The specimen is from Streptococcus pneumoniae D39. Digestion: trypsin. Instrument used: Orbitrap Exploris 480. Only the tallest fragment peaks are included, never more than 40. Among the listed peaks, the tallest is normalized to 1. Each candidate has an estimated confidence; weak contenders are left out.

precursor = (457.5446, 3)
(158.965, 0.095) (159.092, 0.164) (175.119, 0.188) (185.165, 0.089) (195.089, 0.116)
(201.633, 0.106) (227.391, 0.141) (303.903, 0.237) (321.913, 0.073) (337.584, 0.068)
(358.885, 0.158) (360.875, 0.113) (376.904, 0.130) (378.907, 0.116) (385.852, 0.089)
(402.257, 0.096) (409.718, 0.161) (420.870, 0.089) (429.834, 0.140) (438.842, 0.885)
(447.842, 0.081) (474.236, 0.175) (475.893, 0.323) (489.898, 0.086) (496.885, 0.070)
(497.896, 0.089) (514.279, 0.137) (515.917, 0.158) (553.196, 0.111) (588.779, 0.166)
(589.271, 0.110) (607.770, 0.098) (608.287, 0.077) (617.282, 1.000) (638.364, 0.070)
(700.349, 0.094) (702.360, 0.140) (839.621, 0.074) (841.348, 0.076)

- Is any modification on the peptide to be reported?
  None.

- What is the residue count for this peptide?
  The peptide has 11 residues.

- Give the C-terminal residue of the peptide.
  It is arginine (R).

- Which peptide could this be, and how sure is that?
  HGNDETWEARR
How sure: 99%
Competing matches: nothing close

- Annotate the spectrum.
  175.119 [y1]; 402.257 [y3]; 201.633 [y3++]; 409.718 [y6++]; 474.236 [y7++]; 588.779 [y9++]; 617.282 [y10++]; 195.089 [b2]; 553.196 [b5]; 514.279 [y4-NH3]; 700.349 [y5-NH3]; 608.287 [y10-H2O++]; 159.092 [immonium W]

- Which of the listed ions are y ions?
  y1, y3, y6, y7, y9 and y10.

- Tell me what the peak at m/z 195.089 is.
  m/z 195.089, ion b2, the first 2 residues (HG), charge 1+.

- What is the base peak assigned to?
  It is y10++ at m/z 617.282: the last 10 residues (GNDETWEARR), charge 2+.

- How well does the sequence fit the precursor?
  theoretical_mz=457.5447; error=-0.3 ppm.